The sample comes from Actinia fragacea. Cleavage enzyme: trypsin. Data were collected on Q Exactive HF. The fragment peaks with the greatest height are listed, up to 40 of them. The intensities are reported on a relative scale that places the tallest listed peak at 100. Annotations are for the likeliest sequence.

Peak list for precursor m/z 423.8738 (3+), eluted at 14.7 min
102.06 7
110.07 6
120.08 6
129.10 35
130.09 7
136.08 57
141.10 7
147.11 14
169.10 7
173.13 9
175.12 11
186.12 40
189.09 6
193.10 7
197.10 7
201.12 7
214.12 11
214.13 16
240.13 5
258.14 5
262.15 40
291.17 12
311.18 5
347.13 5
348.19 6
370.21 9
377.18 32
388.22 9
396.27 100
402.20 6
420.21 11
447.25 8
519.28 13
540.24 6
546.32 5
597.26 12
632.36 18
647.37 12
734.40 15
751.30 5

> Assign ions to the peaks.
136.08 -> imm(Y), 262.15 -> y2, 377.18 -> y3, 597.26 -> y5, 175.12 -> y1, 388.22 -> b4, 370.21 -> b4-H2O, 540.24 -> y4, 751.30 -> y7-H2O

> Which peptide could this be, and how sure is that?
KTGTLGDGYDSR
Estimated confidence: very high
Lower-ranked matches: none close

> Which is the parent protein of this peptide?
procollagen-proline 3-dioxygenase (LOC116308765, A0A6P8J5V7, Actinia tenebrosa), residues 475 to 486.

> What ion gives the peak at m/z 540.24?
What appears at m/z 540.24 is y4, namely the last 4 residues (YDSR), charge 1+.

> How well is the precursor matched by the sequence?
The theoretical value, m/z 423.8738, yields a relative error of -0.1 ppm.